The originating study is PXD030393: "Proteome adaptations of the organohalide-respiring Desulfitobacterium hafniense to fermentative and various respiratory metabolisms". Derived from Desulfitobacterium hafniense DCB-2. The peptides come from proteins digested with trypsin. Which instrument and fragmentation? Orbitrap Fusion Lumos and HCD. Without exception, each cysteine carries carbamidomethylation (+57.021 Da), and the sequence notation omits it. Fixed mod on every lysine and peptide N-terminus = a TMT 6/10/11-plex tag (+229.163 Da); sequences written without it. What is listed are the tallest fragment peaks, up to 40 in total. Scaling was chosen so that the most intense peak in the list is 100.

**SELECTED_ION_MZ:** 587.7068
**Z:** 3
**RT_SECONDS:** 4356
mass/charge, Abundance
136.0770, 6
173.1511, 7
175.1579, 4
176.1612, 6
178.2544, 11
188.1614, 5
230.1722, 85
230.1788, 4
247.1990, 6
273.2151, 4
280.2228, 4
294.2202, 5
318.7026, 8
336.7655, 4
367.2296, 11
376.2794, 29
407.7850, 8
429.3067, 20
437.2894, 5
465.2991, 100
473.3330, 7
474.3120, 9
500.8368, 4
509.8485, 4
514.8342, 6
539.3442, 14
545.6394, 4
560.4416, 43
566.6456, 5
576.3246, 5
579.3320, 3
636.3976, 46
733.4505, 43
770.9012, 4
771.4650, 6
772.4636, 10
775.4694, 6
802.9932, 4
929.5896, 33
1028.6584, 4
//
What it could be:
#1 KINDVPPYK - 0.99
Chemical formula: C74[13C]12H140N15[15N]3O20; Precursor mass error: +10.3 ppm; Intensity explained: 68%; Bonds covered: 7 of 8; Species: Desulfitobacterium hafniense; Stretches of unproven order: I2-N3
Fragment matches:
* 376.2794 = y_1
* 539.3442 = y_2
* 636.3976 = y_3
* 318.7026 = y_3++
* 733.4505 = y_4
* 367.2296 = y_4++
* 294.2202 = b_1++
* 407.7850 = b_3++
* 929.5896 = b_4
* 465.2991 = b_4++
* 1028.6584 = b_5
* 514.8342 = b_5++
* 579.3320 = y_8-NH3++
* 136.0770 = imm. Y
* 230.1722 = intact tag